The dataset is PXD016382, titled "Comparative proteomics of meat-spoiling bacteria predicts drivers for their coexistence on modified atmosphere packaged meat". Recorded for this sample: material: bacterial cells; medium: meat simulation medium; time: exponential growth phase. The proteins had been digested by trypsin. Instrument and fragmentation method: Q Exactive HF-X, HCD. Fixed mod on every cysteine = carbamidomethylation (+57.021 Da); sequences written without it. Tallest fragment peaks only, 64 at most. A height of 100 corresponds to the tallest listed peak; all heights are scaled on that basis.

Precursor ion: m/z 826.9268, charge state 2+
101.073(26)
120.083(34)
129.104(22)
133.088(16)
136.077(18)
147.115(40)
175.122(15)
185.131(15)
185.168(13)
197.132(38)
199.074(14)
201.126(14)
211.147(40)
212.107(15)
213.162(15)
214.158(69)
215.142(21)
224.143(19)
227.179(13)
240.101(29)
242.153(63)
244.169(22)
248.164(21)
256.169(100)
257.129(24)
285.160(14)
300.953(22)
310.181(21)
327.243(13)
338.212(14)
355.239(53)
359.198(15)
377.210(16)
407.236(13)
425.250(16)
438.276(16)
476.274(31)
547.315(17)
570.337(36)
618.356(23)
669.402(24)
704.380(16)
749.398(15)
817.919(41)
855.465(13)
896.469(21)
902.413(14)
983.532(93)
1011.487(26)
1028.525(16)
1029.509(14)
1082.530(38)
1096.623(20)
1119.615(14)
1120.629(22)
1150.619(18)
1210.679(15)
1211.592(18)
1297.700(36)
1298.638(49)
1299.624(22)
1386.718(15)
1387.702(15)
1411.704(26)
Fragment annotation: 214.158 = a2; 242.153 = b2; 355.239 = b3; 817.919 = p-H2O++; 147.115 = y1; 1082.530 = y10; 120.083 = imm F; 476.274 = y4; 101.073 = a1; 1411.704 = y13; 1011.487 = y9; 618.356 = y6; 129.104 = y1-H2O; 248.164 = y2; 896.469 = y8; 224.143 = b2-H2O; 1211.592 = y11; 547.315 = y5; 377.210 = y3; 425.250 = b4-NH3; 749.398 = y7; 359.198 = y3-H2O; 338.212 = b3-NH3; 327.243 = a3
First choice: QLLSEADFMAAVETK - 99%
Modifications: none
Elemental formula: C72H117N17O25S
Theoretical neutral mass: 1651.8127 Da
Backbone bonds with an ion: 13 of 14
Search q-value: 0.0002